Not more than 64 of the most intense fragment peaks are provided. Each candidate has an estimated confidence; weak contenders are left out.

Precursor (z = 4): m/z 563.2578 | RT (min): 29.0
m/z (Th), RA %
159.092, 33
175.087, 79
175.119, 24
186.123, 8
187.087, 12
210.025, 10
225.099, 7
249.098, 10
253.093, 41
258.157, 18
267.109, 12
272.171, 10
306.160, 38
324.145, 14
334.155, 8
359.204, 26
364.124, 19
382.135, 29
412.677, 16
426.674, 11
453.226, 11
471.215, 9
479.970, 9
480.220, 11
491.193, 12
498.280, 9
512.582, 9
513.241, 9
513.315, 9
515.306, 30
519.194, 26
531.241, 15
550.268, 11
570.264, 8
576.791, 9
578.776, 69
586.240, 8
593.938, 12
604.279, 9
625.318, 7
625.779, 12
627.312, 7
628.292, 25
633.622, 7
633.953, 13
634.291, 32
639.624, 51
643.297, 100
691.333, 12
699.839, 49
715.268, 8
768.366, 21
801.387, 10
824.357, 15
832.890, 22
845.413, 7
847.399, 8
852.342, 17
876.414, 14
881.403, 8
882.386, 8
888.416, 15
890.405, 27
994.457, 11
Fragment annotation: 175.119 [y1 +R]; 359.204 [y3 +PS]; 515.306 [y4 +R]; 258.157 [y4++]; 453.226 [y8++]; 550.268 [y10++ +GH]; 578.776 [y11++ +G]; 643.297 [y12++ +E]; 699.839 [y13++ +I]; 768.366 [y14++ +H]; 512.582 [y14+++]; 832.890 [y15++ +E]; 890.405 [y16++ +D]; 593.938 [y16+++]; 639.624 [y17+++ +H]; 479.970 [y17++++]; 334.155 [b2 +FW]; 471.215 [b3 +H]; 586.240 [b4 +D]; 852.342 [b6 +EH]; 426.674 [b6++]; 498.280 [y4-NH3]; 801.387 [y7-NH3]; 888.416 [y8-NH3]; 513.241 [y9-NH3++]; 570.264 [y11-NH3++]; 634.291 [y12-H2O++]; 691.333 [y13-NH3++]; 881.403 [y16-H2O++]; 306.160 [a2]; 225.099 [int. HS]; 249.098 [int. EH-H2O]; 253.093 [int. HD]; 267.109 [int. EH]; 324.145 [int. WH]; 364.124 [int. HDE-H2O]; 382.135 [int. HDE]; 519.194 [int. HDEH]; 159.092 [imm. W]; 480.220 [y17++++ iso1]
Best match: FWHDEHIEGGHSSTDRPSR (almost certain, 99%)
Formula: C96H136N32O32
Calculated mass: 2248.9998 Da
Error: +1.0 ppm
Matched intensity: 73%
Bonds covered: 12 of 18
Neutral mass: 2249.002 Da
Termini: one end was not made by the enzyme
Order not shown by the fragments: F1-W2, G10-H11, S12-D15, P17-S18

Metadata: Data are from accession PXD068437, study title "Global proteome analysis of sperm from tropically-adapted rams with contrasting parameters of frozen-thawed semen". Taxonomy: Ovis aries. Conditions of this sample: strain: hair sheep. Protein digestion was performed with trypsin. Measurements were performed with Q Exactive Plus as the instrument.